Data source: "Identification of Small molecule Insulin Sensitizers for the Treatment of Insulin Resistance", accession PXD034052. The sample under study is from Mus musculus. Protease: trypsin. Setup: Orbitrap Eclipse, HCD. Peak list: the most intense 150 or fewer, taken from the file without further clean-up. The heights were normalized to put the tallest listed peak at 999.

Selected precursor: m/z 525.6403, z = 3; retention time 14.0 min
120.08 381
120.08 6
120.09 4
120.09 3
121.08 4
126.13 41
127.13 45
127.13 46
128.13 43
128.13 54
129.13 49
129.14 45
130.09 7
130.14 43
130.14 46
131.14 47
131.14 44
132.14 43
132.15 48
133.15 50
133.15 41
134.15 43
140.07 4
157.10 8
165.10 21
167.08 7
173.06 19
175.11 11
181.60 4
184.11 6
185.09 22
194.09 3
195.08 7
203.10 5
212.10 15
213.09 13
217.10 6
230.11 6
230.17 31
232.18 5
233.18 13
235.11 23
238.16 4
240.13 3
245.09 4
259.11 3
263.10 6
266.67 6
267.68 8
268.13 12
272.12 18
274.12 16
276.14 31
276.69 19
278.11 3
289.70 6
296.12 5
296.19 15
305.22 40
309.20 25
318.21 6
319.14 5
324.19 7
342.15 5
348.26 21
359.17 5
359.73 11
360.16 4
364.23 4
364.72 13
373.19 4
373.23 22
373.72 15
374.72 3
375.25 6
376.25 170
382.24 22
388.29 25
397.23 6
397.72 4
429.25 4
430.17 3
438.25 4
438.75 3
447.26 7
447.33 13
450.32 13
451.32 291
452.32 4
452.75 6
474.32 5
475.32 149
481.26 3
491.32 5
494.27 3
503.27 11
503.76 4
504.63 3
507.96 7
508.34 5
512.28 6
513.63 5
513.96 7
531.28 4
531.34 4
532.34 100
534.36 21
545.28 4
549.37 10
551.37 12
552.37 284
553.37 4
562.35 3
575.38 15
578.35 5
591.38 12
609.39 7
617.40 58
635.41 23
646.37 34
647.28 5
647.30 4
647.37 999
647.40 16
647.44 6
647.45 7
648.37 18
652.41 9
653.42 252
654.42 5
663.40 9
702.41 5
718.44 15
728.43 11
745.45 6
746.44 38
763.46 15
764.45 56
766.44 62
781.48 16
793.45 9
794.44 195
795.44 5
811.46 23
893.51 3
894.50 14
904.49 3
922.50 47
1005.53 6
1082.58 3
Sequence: (tmtpro)-AVGDFQTTK(tmtpro) - very high
Mods: a TMTpro tag on the N-terminus and a TMTpro tag on K9; Monoisotopic mass: 1573.8961 Da; Error: +1.9 ppm; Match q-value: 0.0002; Protein match: Integrin alpha-V (Itgav, P43406); Organism: Mus musculus; Neutral mass: 1573.899 Da; Residues whose order the peaks leave open: none
Fragment matches:
| m/z | ion |
|---|---|
| 120.08 | F immonium |
| 126.13 | reporter ion |
| 127.13 | reporter ion |
| 127.13 | reporter ion |
| 128.13 | reporter ion |
| 128.13 | reporter ion |
| 129.13 | reporter ion |
| 129.14 | reporter ion |
| 130.14 | reporter ion |
| 130.14 | reporter ion |
| 131.14 | reporter ion |
| 131.14 | reporter ion |
| 132.14 | reporter ion |
| 132.15 | reporter ion |
| 133.15 | reporter ion |
| 133.15 | reporter ion |
| 134.15 | reporter ion |
| 157.10 | internal VG |
| 173.06 | internal GD |
| 175.11 | internal TT-CO |
| 185.09 | internal TT-H2O |
| 203.10 | internal TT |
| 212.10 | internal QT-H2O |
| 230.11 | internal QT |
| 235.11 | internal DF-CO |
| 263.10 | internal DF |
| 267.68 | y2-H2O++ |
| 272.12 | internal VGD |
| 276.14 | internal FQ |
| 276.69 | y2++ |
| 305.22 | whole tag |
| 318.21 | y3-H2O++ |
| 348.26 | a1+ |
| 376.25 | b1+ |
| 382.24 | y4-H2O++ |
| 447.33 | a2+ |
| 451.32 | y1+ |
| 452.32 | y1+ 13C |
| 475.32 | b2+ |
| 532.34 | b3+ |
| 534.36 | y2-H2O+ |
| 552.37 | y2+ |
| 553.37 | y2+ 13C |
| 635.41 | y3-H2O+ |
| 647.37 | b4+ |
| 653.42 | y3+ |
| 654.42 | y3+ 13C |
| 763.46 | y4-H2O+ |
| 764.45 | y4-NH3+ |
| 766.44 | a5+ |
| 781.48 | y4+ |
| 794.44 | b5+ |
| 795.44 | b5+ 13C |
| 894.50 | a6+ |
| 904.49 | b6-H2O+ |
| 922.50 | b6+ |
| 1005.53 | b7-H2O+ |
| 1082.58 | y7-H2O+ |